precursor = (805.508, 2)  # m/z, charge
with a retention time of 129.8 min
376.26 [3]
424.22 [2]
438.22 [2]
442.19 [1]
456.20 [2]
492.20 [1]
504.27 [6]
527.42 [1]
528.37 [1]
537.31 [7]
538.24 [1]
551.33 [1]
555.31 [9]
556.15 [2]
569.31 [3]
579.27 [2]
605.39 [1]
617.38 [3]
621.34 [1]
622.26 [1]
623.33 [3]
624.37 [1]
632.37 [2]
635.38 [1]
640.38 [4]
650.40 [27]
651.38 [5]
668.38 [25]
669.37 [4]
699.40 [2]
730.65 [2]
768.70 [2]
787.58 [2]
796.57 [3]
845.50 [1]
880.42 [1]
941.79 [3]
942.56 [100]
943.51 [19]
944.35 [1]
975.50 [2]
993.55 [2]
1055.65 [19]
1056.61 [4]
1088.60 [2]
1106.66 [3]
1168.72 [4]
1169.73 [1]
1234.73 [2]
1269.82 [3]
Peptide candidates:
1. VLGATLLPDLIQK(+229.16), high
Molecular formula: C72[13C]4H133N16[15N]O20
Calculated mass: 1609.0017 Da
Matched intensity: 86%
Bonds covered: 9 of 12
Protein match: Puromycin-sensitive aminopeptidase (NPEPPS, P55786)
Residues: 782-794
Taxon: Homo sapiens
Measured neutral mass: 1609.001 Da
Ions assigned:
* 376.26 = y1 +K(+229.16)
* 504.27 = y2 +Q
* 617.38 = y3 +I
* 730.65 = y4 +L
* 845.50 = y5 +D
* 942.56 = y6 +P
* 1055.65 = y7 +L
* 1168.72 = y8 +L
* 1269.82 = y9 +T
* 555.31 = b6
* 668.38 = b7 +L
* 993.55 = b10 +PDL
* 1106.66 = b11 +I
* 1234.73 = b12 +Q
* 537.31 = b6-H2O
* 650.40 = b7-H2O
* 640.38 = a7
* 796.57 = p-H2O²⁺
* 538.24 = b6-H2O iso1
* 556.15 = b6 iso1
* 651.38 = b7-H2O iso1
* 669.37 = b7 iso1
* 943.51 = y6 iso1
* 1056.61 = y7 iso1
* 1169.73 = y8 iso1

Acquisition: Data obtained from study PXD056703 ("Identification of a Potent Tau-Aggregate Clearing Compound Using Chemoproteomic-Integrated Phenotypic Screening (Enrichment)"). Taxon: Homo sapiens. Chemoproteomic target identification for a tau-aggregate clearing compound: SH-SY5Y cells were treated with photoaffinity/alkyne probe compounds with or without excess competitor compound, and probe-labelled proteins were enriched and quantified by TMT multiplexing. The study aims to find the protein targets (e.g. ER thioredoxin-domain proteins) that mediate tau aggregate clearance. Sample conditions: strain: SH-SY5Y; material: cell lysate; extract: streptavidin enrichment of probe-labelled proteins. Cleaved with trypsin. Instrument: Orbitrap Fusion Lumos, CID. The fragment scans are low resolution (about ±0.5 m/z).